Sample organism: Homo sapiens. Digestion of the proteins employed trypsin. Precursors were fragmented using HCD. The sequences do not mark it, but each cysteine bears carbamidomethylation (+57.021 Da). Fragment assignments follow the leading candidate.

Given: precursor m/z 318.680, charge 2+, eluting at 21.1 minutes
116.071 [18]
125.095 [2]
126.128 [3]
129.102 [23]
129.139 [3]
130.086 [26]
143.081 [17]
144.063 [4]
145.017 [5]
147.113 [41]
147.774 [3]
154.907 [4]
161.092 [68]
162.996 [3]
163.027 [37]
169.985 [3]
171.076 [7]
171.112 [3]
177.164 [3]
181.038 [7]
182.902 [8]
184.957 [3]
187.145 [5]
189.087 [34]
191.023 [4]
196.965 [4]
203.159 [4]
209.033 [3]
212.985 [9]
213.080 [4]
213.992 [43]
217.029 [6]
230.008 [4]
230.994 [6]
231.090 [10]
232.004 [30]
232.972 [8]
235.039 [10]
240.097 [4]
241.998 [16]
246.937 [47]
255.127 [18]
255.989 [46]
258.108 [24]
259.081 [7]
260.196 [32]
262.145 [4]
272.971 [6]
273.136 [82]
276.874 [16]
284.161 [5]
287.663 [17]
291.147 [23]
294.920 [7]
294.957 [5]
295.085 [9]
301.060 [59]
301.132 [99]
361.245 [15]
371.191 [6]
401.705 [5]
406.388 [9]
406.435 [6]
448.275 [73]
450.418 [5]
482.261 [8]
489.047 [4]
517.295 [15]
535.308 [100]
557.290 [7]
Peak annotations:
y1 +K	147.113
y2 +I	260.196
y3 +T	361.245
y4 +S	448.275
y5 +S	535.308
b2 +TS	189.087
y1-H2O	129.102
y1-NH3	130.086
y5-H2O	517.295
b2-H2O	171.076
b3-H2O	258.108
a2	161.092
Top hit: TSSTIK
Reliability: fair, 70%
Not ruled out: TSSTLK - speculative, 30%
Leucine and isoleucine cannot be told apart here.
Observed mass: 635.345 Da